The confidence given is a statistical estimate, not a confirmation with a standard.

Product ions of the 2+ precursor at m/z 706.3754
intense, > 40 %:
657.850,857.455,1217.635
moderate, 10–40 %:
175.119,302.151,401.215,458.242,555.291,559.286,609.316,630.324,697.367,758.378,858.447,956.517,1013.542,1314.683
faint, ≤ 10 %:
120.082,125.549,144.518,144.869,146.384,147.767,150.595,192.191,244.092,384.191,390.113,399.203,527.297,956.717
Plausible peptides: {"PPGFGVVQAGTPER": "99%"}
Molecular formula: C63H98N18O19; Theoretical neutral mass: 1410.7256 Da; Mass error: +7.6 ppm; Share of listed intensity explained: 87%; Protein match: Tumor necrosis factor receptor superfamily member 11B (TNFRSF11B, O00300); Location: 125-138; Observed mass: 1410.736 Da; Stretches of unproven order: G3-F4, G10-T11, P12-E13
Assigned peaks: 175.12 -> y1+ | 401.22 -> y3+ | 559.29 -> y5+ | 630.32 -> y6+ | 758.38 -> y7+ | 857.46 -> y8+ | 956.52 -> y9+ | 1013.54 -> y10+ | 1217.64 -> y12+ | 609.32 -> y12++ | 1314.68 -> y13+ | 657.85 -> y13++ | 399.20 -> b4+ | 555.29 -> b6+ | 384.19 -> y3-NH3+ | 527.30 -> a6+ | 697.37 -> precursor-H2O++ | 302.15 -> internal PGF | 458.24 -> internal PGFGV | 120.08 -> imm(F)

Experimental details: The sample material stems from Homo sapiens. Ions fragmented via HCD.